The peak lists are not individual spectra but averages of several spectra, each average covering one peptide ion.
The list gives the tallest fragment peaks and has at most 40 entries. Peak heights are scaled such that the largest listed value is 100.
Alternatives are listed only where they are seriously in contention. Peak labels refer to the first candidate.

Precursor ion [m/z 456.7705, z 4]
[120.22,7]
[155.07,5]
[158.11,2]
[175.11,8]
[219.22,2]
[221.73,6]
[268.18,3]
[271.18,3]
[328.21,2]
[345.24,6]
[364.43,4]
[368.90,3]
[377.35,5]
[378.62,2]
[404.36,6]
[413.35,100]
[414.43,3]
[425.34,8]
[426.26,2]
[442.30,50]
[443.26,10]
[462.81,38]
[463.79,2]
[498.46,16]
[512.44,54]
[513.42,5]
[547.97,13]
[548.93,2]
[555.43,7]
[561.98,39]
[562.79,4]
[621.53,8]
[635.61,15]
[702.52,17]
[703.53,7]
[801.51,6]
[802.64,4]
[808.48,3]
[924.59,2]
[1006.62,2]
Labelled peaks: [(413.35, "b8 2+"), (512.44, "b10 2+"), (442.30, "y4"), (561.98, "b11 2+"), (462.81, "b9 2+"), (702.52, "y6"), (635.61, "b12 2+"), (443.26, "y4 13C"), (175.11, "y1"), (425.34, "y4-NH3"), (555.43, "y5"), (120.22, "immonium F"), (703.53, "y6 13C"), (801.51, "y7"), (404.36, "b8-H2O 2+"), (221.73, "y4 2+"), (345.24, "y3"), (802.64, "y7 13C"), (271.18, "y2-NH3"), (808.48, "b8-NH3"), (328.21, "y3-NH3"), (924.59, "b9"), (1006.62, "b10-NH3"), (158.11, "y1-NH3"), (426.26, "y4-NH3 13C")]
Peptide candidates:
* RRPGSVGDVVVFLPGLR 0.99
Modifications: none
Calculated monoisotopic mass: 1823.0530 Da

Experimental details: Organism(s): Zea mays. Peptide fragmentation: HCD. Expect fragment mass errors of up to 0.5 m/z.